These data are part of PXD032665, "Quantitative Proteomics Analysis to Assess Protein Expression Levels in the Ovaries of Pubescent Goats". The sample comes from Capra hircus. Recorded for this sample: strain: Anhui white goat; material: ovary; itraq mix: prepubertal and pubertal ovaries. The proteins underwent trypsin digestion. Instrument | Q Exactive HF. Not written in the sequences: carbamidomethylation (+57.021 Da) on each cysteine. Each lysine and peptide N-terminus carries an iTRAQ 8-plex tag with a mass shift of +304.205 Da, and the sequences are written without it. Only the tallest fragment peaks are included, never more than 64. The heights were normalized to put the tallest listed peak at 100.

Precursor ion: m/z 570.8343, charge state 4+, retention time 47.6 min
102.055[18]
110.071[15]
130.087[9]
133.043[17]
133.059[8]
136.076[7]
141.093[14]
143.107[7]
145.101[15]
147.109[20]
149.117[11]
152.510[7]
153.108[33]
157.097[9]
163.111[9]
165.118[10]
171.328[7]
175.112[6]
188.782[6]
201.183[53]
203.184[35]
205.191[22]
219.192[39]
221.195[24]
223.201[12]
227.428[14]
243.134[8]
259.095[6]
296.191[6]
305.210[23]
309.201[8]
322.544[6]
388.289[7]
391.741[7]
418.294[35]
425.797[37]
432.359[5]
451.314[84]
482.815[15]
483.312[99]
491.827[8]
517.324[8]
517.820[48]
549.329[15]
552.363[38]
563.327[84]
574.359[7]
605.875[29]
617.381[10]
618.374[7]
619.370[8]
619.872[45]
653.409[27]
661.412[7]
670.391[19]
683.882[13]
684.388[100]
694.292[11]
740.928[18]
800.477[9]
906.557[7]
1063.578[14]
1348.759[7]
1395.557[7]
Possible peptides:
#1 LKDCIELFTTK 90%
Precursor error: -10.8 ppm
Share of listed intensity explained: 49%
Backbone bonds with an ion: 10 of 10
Precursor neutral mass: 2279.308 Da
What each peak is: 451.31 [y1+]; 552.36 [y2+]; 653.41 [y3+]; 800.48 [y4+]; 418.29 [b1+]; 425.80 [b2++]; 483.31 [b3++]; 563.33 [b4++]; 619.87 [b5++]; 684.39 [b6++]; 740.93 [b7++]; 243.13 [internal IE]; 102.06 [Imm-E]; 133.04 [Imm-C(cam)]; 305.21 [tag ion]